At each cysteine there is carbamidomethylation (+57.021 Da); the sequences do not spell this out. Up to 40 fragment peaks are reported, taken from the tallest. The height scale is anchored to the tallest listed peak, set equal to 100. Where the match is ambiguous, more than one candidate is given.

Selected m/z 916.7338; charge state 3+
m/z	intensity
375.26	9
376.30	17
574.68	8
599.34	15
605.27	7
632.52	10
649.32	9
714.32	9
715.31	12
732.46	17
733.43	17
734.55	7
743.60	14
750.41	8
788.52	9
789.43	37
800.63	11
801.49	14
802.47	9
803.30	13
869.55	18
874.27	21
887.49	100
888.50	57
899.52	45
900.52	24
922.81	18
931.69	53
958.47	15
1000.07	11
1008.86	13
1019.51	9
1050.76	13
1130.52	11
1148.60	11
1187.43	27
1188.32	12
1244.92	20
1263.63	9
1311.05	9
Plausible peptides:
* KYDEITHPPSTTDDEN(+0.98)GDKNDNGGK [0.70]
* KYDEITHPPSTTDDENGDKNDN(+0.98)GGK [0.10]
The peaks do not settle the modification site.
Measured neutral mass: 2747.180 Da
Assignments (top candidate):
375.26	9	y4
376.30	17	?
574.68	8	y11++
599.34	15	?
605.27	7	?
632.52	10	y12++
649.32	9	b5
714.32	9	y7-H2O
715.31	12	y7-NH3
732.46	17	?
733.43	17	?
734.55	7	?
743.60	14	b13++
750.41	8	b6
788.52	9	?
789.43	37	?
800.63	11	?
801.49	14	?
802.47	9	?
803.30	13	?
869.55	18	b7-H2O
874.27	21	?
887.49	100	b7
888.50	57	b7 M+1
899.52	45	?
900.52	24	?
922.81	18	?
931.69	53	y18++
958.47	15	?
1000.07	11	y19++ or b18-H2O++
1008.86	13	b18++
1019.51	9	y10
1050.76	13	y20++
1130.52	11	?
1148.60	11	y11
1187.43	27	b21++
1188.32	12	?
1244.92	20	b22++
1263.63	9	y12
1311.05	9	y24++

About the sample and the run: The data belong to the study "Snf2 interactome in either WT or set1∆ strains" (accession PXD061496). The biological source of the sample is Saccharomyces cerevisiae. Recorded for this sample: material: Snf2-GFP affinity purification; extract: GFP nanobody pull-down, in-gel trypsin digest. The peptides come from proteins digested with trypsin. Tandem mass spectra were obtained on Orbitrap Fusion. The fragment scans are low resolution (about ±0.5 m/z).